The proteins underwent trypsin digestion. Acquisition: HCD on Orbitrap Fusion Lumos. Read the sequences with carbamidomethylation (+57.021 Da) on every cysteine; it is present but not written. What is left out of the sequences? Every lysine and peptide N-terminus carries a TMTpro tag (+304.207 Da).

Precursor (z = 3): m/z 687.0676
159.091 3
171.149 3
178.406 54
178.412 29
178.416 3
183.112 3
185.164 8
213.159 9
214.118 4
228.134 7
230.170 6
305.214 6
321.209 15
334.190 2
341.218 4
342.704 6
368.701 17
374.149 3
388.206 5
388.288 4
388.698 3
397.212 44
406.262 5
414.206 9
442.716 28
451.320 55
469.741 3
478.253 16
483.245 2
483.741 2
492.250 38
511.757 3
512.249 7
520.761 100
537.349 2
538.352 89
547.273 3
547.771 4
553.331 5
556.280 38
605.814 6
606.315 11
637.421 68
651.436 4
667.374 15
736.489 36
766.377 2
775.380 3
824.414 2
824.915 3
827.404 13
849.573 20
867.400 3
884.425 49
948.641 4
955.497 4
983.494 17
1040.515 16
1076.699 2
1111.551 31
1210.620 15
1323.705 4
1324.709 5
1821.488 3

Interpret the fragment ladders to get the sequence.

The precursor is at m/z 687.0676, its charge is 3+, and its neutral mass is 2058.181 Da.

In the y series, reading runs from the C-terminus and begins at water plus a proton (19.018):
y1 451.320: +432.302 = K(+304.21)
y2 538.352: +87.032 = S
y3 637.421: +99.069 = V
y4 736.489: +99.068 = V
y5 849.573: +113.084 = L/I
y6 948.641: +99.068 = V
y? 1076.699: +128.058 = a gap (could be Q, or A + G, in either order)
MH+ - last y ion: 982.49 = unidentified residues

b ions: N-terminus first, starting mass one proton (1.007):
b1 406.262: +405.255 = T with the terminal +304.21
b2 553.331: +147.069 = F
b3 667.374: +114.043 = N
b4 827.404: +160.030 = C(+57.02)
b5 884.425: +57.021 = G
b6 983.494: +99.069 = V
b7 1040.515: +57.021 = G
b8 1111.551: +71.036 = A
b9 1210.620: +99.069 = V
b10 1323.705: +113.085 = L/I

The matching sequence is TFNCGVGAVLVVSK, which has a calculated mass of 2058.179 Da. The steps do not tell L from I, so the letters chosen there are not shown by the ladders.

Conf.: 0.99
Ions assigned:
ion	m/z
y1	451.320
y2	538.352
y3	637.421
y4	736.489
y5	849.573
y6	948.641
y8	1076.699
b1	406.262
b2	553.331
b3	667.374
b4	827.404
b5	884.425
b6	983.494
b7	1040.515
b8	1111.551
b9	1210.620
b10	1323.705
b5-NH3	867.400
a6	955.497
int VL-CO	185.164
int VL	213.159
int GVG	214.118
int VGA	228.134
int GAVL	341.218
int CGVG	374.149
cleaved tag	305.214
b10+i	1324.709